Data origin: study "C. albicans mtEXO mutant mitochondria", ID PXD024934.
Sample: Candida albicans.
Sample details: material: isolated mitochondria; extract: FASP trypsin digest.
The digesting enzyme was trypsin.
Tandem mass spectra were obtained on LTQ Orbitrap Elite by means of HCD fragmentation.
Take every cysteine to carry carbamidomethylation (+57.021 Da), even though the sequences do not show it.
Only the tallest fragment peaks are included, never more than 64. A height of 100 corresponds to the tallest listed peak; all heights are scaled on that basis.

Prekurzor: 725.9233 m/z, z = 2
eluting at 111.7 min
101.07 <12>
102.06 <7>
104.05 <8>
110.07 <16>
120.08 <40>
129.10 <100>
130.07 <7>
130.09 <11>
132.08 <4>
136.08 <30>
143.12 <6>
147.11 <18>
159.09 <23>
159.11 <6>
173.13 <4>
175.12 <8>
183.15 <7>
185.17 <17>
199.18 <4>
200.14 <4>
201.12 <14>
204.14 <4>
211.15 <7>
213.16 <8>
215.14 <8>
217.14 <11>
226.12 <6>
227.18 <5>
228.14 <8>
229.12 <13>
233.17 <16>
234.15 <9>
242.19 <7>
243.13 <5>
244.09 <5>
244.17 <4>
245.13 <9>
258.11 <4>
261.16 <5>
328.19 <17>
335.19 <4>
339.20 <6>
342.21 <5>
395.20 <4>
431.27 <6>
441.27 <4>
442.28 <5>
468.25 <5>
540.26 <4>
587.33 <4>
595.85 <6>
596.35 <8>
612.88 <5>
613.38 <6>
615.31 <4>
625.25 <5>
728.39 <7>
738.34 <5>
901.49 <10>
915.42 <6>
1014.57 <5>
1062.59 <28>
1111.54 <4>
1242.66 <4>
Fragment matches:
147.11  y1
234.15  y2
335.19  y3
1062.59  y9
595.85  y10++
261.16  b2
129.10  y1-H2O
130.09  y1-NH3
587.33  y10-NH3++
233.17  a2
339.20  int. PLQ
615.31  int. PLQEF
101.07  immonium Q
102.06  immonium E
120.08  immonium F
596.35  y10++ isotope
Peptide candidates: {"FLKPLQEFLTSK": "90%"}
Formula: C70H111N15O18 | Monoisotopic mass: 1449.8232 Da | Bonds covered: 5 of 11 | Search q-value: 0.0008 | Taxon: Candida albicans | Order not fixed by the main ion series: F1-L2, P4-L9